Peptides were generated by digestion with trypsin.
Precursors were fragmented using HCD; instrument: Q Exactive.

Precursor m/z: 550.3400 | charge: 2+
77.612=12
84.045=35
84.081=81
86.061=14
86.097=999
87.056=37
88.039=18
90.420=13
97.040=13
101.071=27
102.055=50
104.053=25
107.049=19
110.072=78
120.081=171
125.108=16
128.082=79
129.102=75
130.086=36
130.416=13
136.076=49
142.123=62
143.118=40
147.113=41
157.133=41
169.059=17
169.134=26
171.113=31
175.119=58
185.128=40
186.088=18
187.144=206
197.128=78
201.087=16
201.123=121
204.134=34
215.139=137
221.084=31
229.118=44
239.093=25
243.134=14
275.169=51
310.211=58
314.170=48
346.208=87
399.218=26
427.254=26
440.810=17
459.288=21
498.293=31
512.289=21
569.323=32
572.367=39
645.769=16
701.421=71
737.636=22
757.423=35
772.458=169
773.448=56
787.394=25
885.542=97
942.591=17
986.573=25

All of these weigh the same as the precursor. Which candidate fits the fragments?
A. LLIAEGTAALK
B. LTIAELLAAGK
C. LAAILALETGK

Choose B, LTIAELLAAGK. Matched b and y ions: 2 for A, 11 for B and 4 for C.

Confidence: 0.99
Assigned peaks: y1 at 147.113 | y2 at 204.134 | y3 at 275.169 | y4 at 346.208 | y5 at 459.288 | y6 at 572.367 | y7 at 701.421 | y8 at 772.458 | y9 at 885.542 | y10 at 986.573 | b2 at 215.139 | y1-H2O at 129.102 | y1-NH3 at 130.086 | b2-H2O at 197.128 | b3-H2O at 310.211 | a2 at 187.144 | int. IA-CO at 157.133 | int. IA at 185.128 | int. AE at 201.087 | int. EL at 243.134 | int. IAE at 314.170 | int. IAEL at 427.254 | imm E-H2O at 84.045 | imm K-NH3 at 84.081 | imm L/I at 86.097 | imm E at 102.055